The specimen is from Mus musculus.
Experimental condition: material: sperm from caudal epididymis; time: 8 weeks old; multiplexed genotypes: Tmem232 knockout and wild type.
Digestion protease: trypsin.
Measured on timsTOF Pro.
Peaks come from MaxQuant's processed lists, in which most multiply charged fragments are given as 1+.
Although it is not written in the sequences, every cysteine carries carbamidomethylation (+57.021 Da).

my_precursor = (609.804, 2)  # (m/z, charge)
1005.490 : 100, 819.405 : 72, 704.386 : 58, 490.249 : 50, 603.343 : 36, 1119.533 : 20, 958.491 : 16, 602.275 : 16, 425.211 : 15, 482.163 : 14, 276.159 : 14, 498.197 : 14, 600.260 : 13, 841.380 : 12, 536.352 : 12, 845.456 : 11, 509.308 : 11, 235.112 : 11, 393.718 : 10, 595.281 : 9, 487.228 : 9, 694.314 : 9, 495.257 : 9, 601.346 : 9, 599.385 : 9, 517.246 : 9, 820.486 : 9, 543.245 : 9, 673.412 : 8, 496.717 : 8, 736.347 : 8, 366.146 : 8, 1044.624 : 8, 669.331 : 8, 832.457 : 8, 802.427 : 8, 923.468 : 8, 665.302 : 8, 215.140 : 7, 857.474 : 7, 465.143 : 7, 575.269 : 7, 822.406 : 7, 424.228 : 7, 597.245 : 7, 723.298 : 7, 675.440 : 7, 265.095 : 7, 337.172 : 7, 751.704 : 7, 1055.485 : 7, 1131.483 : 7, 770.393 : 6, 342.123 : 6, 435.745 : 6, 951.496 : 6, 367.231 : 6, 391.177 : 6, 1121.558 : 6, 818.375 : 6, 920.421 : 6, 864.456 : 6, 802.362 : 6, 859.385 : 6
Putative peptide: VNWDTLVDEK (near certain)
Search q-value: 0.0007 | Observed mass: 1217.593 Da | Order not shown by the fragments: E9-K10
Peak annotations:
276.159,y2
391.177,y3
490.249,y4
603.343,y5
704.386,y6
819.405,y7
1005.490,y8
1119.533,y9
498.197,b4-NH3
1055.485,b9-NH3
215.140,internal TL